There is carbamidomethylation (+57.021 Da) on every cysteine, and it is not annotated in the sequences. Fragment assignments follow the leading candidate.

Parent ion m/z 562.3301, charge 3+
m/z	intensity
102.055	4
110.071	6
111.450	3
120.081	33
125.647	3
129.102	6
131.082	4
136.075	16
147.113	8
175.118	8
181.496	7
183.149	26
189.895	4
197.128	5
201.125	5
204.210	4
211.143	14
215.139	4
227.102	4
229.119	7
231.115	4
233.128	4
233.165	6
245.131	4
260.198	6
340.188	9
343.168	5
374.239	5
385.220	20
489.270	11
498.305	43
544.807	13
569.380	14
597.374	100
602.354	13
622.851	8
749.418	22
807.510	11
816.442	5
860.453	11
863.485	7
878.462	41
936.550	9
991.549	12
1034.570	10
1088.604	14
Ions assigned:
b5: 597.374
b4: 498.305
y7: 878.462
imm(F): 120.081
PI-CO internal: 183.149
y6: 749.418
b3: 385.220
a5: 569.380
PI internal: 211.143
y9: 1088.604
y9++: 544.807
y5: 602.354
y8: 991.549
y4: 489.270
b7: 807.510
y7-H2O: 860.453
PIE internal: 340.188
b8: 936.550
y1: 147.113
ID internal: 229.119
y2: 260.198
y1-H2O: 129.102
y3: 374.239
VP internal: 197.128
ID-CO internal: 201.125
imm(E): 102.055
Ranking: {"RIDLVPIEFLDNLK": "high"}
PTMs: none; Calculated monoisotopic mass: 1683.9560 Da; Mass error: +7.4 ppm; Bond coverage: 11 of 13; Source protein: FACT complex subunit (FACT140, A0A125YHC4); Neutral mass: 1683.968 Da; Order taken from the database: R1-D3

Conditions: The sample is from Toxoplasma gondii ME49. Proteolysis: trypsin. Mass spectrometer used: Orbitrap Eclipse.